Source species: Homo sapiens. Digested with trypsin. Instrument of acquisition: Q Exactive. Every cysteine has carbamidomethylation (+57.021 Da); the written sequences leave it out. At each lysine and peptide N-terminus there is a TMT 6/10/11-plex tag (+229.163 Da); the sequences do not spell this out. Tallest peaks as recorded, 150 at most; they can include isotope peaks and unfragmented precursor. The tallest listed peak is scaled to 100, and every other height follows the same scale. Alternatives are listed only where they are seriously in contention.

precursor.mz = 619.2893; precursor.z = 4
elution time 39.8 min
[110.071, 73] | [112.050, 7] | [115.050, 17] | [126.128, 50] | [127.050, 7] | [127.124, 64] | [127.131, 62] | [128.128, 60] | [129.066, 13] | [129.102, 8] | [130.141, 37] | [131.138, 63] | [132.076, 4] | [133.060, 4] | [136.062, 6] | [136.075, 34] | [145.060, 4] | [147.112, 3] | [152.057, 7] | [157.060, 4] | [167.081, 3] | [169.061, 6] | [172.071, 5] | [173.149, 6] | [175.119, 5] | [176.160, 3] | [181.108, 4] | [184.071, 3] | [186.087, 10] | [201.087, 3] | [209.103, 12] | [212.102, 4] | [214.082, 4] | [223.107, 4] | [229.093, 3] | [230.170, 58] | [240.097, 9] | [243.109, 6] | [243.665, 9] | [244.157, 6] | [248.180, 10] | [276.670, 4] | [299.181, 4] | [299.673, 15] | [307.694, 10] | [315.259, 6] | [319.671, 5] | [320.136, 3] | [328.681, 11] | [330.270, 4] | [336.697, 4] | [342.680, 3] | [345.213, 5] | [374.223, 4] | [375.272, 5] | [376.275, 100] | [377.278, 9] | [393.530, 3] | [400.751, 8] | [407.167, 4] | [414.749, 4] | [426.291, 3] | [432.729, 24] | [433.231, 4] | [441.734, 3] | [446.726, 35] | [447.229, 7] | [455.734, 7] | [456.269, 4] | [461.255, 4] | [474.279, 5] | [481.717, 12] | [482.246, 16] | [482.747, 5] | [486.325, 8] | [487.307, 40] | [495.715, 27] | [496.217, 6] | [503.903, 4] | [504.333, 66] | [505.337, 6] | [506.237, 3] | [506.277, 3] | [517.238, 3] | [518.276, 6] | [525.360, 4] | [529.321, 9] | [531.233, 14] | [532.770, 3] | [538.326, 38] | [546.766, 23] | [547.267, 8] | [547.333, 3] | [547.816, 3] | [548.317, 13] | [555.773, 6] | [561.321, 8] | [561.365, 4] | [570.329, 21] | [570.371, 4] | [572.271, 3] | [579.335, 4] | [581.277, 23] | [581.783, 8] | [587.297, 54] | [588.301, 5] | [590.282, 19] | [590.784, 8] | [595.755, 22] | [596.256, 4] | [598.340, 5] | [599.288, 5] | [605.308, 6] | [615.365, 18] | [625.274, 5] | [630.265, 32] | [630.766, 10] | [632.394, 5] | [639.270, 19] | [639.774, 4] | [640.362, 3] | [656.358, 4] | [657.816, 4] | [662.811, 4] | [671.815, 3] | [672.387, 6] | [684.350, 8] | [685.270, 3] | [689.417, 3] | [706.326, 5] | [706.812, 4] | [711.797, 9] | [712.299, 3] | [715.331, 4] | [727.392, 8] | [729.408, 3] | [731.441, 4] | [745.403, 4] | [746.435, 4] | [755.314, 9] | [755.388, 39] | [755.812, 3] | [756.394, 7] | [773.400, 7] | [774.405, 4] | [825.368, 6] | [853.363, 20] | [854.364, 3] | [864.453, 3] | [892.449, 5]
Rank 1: GSSGS[+79.9663]PAHAESYSSGGGGQQK (secure)
Modified residues: phosphorylation on S5
Explained intensity: 72%
Bond coverage: 14 of 20
Protein: Fos-related antigen 2 (FOSL2, P15408)
Residues: 15-35
Taxon: Homo sapiens
Observed mass: 2473.128 Da
Residues whose order the peaks leave open: G1-S2, P6-A7, Y12-G16
Interpreted peaks: imm H = 110.071 | internal GG = 115.050 | reporter = 126.128 | internal SG-H2O = 127.050 | reporter = 127.124 | reporter = 127.131 | reporter = 128.128 | reporter = 130.141 | reporter = 131.138 | imm Y = 136.075 | internal SG = 145.060 | internal GGG = 172.071 | internal AH-CO = 181.108 | internal GQ = 186.087 | internal AE = 201.087 | internal AH = 209.103 | internal GGGG = 229.093 | tag ion = 230.170 | internal GGQ = 243.109 | y2-NH3 2+ = 244.157 | y4-NH3 2+ = 336.697 | y4 2+ = 345.213 | b2 = 374.223 | y1 = 376.275 | y1 13C = 377.278 | b8-H3PO4 2+ = 446.726 | b8-H3PO4 2+ 13C = 447.229 | b3 = 461.255 | b9-H3PO4 2+ = 482.246 | b9-H3PO4 2+ 13C = 482.747 | y2-H2O = 486.325 | y2-NH3 = 487.307 | b8 2+ = 495.715 | b8 2+ 13C = 496.217 | y2 = 504.333 | y2 13C = 505.337 | internal PAHAE = 506.237 | b4 = 518.276 | b9 2+ = 531.233 | b10-H3PO4 2+ = 546.766 | b10-H3PO4 2+ 13C = 547.267 | b5-H3PO4 = 587.297 | b5-H3PO4 13C = 588.301 | b11-H3PO4 2+ = 590.282 | b11-H3PO4 2+ 13C = 590.784 | b10 2+ = 595.755 | b10 2+ 13C = 596.256 | y3-NH3 = 615.365 | b11-H2O 2+ = 630.265 | b11-H2O 2+ 13C = 630.766 | y3 = 632.394 | b11 2+ = 639.270 | b11 2+ 13C = 639.774 | b12-H3PO4 2+ = 671.815 | y4-NH3 = 672.387 | b6-H3PO4 = 684.350 | b5 = 685.270 | y4 = 689.417 | b12-H2O 2+ = 711.797 | b12-H2O 2+ 13C = 712.299 | b13-H3PO4 2+ = 715.331 | y5-NH3 = 729.408 | y5 = 746.435 | b13-H2O 2+ = 755.314 | b7-H3PO4 = 755.388 | b13-H2O 2+ 13C = 755.812 | b7-H3PO4 13C = 756.394 | a7 = 825.368 | b7 = 853.363 | b7 13C = 854.364 | b8-H3PO4 = 892.449